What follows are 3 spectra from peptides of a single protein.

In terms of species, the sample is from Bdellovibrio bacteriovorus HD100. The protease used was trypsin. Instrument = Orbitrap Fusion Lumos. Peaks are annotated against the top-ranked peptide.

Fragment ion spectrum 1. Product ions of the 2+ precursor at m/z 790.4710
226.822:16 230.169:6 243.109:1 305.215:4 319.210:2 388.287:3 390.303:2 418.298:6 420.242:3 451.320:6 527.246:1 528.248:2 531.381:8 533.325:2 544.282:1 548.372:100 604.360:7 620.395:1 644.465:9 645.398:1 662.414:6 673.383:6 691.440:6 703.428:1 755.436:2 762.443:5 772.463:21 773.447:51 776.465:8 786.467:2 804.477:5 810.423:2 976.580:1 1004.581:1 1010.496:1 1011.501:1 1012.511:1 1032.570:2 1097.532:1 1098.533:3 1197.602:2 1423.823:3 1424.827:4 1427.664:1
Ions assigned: y(2) (548.372), y(4) (776.465), b(3) (604.360), b(4)-18 (673.383), y(1) (451.320), b(5) (804.477), whole tag (305.215), b(1) (420.242), b(5)-18 (786.467), b(2) (533.325), b(7) (1032.570), y(6) (976.580), a(7) (1004.581)
Peptide matches: {"(tmtpro)-DLASLPMPK(tmtpro)": "99%"}

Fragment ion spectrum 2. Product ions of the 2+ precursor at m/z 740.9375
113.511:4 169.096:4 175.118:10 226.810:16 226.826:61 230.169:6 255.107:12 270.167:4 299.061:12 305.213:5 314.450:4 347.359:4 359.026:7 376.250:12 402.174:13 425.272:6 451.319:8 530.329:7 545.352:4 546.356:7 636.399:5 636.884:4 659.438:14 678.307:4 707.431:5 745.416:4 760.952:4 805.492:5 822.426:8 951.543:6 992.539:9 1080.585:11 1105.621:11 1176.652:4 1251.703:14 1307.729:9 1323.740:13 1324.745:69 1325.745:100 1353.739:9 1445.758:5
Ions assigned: b(4) (659.438), b(1) (376.250), y(9) (1105.621), b(7) (1080.585), y(1) (175.118), y(8) (992.539), y(6) (822.426), y(4) (530.329), b(3) (546.356), b(6) (951.543), whole tag (305.213)
Peptide matches: {"(tmtpro)-AIGIYEELLR": "99%"}

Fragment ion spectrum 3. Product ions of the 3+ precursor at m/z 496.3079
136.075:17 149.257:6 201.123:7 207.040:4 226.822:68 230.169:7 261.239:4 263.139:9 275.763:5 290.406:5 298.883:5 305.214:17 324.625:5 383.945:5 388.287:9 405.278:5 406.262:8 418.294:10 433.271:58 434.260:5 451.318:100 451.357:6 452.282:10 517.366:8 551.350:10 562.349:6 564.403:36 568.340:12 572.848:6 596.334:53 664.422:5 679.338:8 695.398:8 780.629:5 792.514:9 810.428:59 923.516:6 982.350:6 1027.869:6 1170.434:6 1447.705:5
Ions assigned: y(1) (451.318), b(4) (810.428), b(1) (433.271), b(2) (596.334), y(2) (564.403), Imm-Y (136.075), whole tag (305.214), a(2) (568.340), y(4) (792.514), internal YV (263.139), b(3) (695.398), b(5) (923.516), a(1) (405.278)
Peptide matches: {"(tmtpro)-QYVDLLK(tmtpro)": "98%"}

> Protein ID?
Adventurous gliding motility protein U (Bd0417, Q6MQP3).

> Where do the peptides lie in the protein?
AIGIYEELLR (94-103), DLASLPMPK (836-844), QYVDLLK (853-859).

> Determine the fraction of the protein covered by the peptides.
26 of 987 residues, which is 3%.